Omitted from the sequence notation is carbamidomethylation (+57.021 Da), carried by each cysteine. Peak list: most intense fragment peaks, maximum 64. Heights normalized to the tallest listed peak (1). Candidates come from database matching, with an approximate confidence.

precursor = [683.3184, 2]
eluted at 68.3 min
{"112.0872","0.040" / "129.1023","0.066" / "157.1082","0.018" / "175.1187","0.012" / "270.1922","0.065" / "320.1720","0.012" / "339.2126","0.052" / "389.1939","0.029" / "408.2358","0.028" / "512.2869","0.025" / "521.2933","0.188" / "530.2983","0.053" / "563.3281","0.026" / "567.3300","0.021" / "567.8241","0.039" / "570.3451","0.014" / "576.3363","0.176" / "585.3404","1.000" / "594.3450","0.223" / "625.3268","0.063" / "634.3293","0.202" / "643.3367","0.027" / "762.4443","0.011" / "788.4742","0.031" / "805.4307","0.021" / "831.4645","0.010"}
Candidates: {"RLS(ph)S(ph)LRASTSK": "60%", "RLS(ph)SLRASTS(ph)K": "15%", "RLS(ph)SLRAS(ph)TSK": "5%"}
The site of the modification is ambiguous.
Protein: Small ribosomal subunit protein eS6 (RPS6, P62753) | Taxon: Homo sapiens | Measured neutral mass: 1364.622 Da
Peak assignments (top candidate):
762.4443 → y7+
270.1922 → b2+
129.1023 → y1-H2O+
831.4645 → y8-H3PO4+
339.2126 → b3-H3PO4+
634.3293 → parent-H3PO4++
112.0872 → immonium R-NH3

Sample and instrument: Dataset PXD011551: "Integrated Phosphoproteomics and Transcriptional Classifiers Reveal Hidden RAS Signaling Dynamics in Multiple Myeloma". Sample source (organism): Homo sapiens. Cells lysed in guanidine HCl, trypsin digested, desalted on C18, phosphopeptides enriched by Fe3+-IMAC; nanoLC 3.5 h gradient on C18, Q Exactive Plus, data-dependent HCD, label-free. Experimental condition: health: multiple myeloma; strain: AMO-1; extract: phosphopeptide enrichment (Fe3+-IMAC). The proteins were cleaved with trypsin. Measured on Q Exactive Plus (HCD).